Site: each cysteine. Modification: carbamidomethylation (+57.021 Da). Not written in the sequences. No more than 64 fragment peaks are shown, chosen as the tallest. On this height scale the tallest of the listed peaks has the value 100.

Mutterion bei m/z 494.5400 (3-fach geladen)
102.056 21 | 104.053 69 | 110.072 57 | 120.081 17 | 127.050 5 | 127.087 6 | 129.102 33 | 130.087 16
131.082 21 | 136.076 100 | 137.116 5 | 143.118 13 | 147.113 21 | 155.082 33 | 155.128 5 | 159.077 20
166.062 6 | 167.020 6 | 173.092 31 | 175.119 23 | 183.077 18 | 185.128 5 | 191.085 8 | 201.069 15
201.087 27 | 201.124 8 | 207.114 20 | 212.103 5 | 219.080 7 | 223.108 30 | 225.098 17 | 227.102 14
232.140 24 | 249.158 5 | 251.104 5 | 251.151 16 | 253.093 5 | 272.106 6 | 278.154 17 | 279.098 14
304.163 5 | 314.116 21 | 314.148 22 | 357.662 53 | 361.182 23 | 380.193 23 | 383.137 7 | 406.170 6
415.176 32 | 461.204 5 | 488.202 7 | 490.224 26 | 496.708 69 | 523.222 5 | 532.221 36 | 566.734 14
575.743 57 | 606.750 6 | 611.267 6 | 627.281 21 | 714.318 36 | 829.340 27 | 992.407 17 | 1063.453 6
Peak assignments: [(175.119, "y1 +R"), (232.140, "y2 +G"), (361.182, "y3 +E"), (490.224, "y4 +E"), (627.281, "y5 +H"), (314.148, "y5++"), (714.318, "y6 +S"), (357.662, "y6++"), (829.340, "y7 +N(deam)"), (415.176, "y7++"), (992.407, "y8 +Y"), (496.708, "y8++"), (1063.453, "y9 +A"), (532.221, "y9++"), (575.743, "y10++ +S"), (201.087, "b2 +EA"), (406.170, "y7-H2O++"), (523.222, "y9-H2O++"), (566.734, "y10-H2O++"), (183.077, "b2-H2O"), (314.116, "b3-H2O"), (102.056, "a1"), (173.092, "a2"), (131.082, "int(SA-CO)"), (159.077, "int(SA)"), (191.085, "int(MS-CO)"), (201.069, "int(MS-H2O)"), (219.080, "int(MS)"), (225.098, "int(SH)"), (251.104, "int(YN(deam)-CO)"), (279.098, "int(YN(deam))"), (104.053, "imm(M)"), (110.072, "imm(H)"), (136.076, "imm(Y)")]
Peptide call: EAMSAYN(deam)SHEEGR (99%)
PTMs: deamidation on N7 | Elemental formula: C59H88N18O25S | Theoretical neutral mass: 1480.5889 Da | Residues the ladder does not order: E1-A2

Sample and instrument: Species of origin: Homo sapiens. The sample: material: prostate tissue, FFPE radical prostatectomy; method: Super-SILAC spike-in standard, Q Exactive; extract: whole cell protein extract, FASP digest, SAX fractionation. Digest: trypsin. Fragmentation: HCD.